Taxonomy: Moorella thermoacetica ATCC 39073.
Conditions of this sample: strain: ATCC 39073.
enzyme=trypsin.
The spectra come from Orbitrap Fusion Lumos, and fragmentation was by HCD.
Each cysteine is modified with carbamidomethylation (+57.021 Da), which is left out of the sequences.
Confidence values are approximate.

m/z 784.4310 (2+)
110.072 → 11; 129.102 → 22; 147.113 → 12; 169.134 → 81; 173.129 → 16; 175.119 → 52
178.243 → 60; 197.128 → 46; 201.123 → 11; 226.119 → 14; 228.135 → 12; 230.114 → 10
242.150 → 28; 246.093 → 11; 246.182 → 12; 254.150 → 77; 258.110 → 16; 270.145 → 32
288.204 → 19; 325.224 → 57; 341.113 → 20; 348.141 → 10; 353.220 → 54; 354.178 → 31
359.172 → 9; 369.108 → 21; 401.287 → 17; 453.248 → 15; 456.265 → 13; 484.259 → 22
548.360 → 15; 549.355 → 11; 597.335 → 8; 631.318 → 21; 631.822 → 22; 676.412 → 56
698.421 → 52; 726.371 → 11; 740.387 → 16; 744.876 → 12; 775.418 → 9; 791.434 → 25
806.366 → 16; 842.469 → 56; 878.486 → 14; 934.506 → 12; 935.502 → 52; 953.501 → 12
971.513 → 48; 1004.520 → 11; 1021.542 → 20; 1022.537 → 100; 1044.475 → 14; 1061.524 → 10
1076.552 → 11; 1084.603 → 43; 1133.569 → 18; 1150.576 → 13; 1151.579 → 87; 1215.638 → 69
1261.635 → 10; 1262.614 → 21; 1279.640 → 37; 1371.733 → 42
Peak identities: 147.11 = y1; 246.18 = y2; 698.42 = y6; 842.47 = y8; 971.51 = y9; 1084.60 = y10; 1215.64 = y11; 1371.73 = y13; 197.13 = b2; 254.15 = b3; 353.22 = b4; 484.26 = b5; 597.34 = b6; 129.10 = y1-18; 953.50 = y9-18; 169.13 = a2; 325.22 = a4; 456.27 = a5; 775.42 = p-18^2; 354.18 = internal PQQ; 453.25 = internal PQQV
Candidate: PVGVMLEGSPQQVVK, 99%
PTMs: none
Precursor mass error: +2.2 ppm
Order not fixed by the main ion series: P1-V2, G8-S9, P10-V13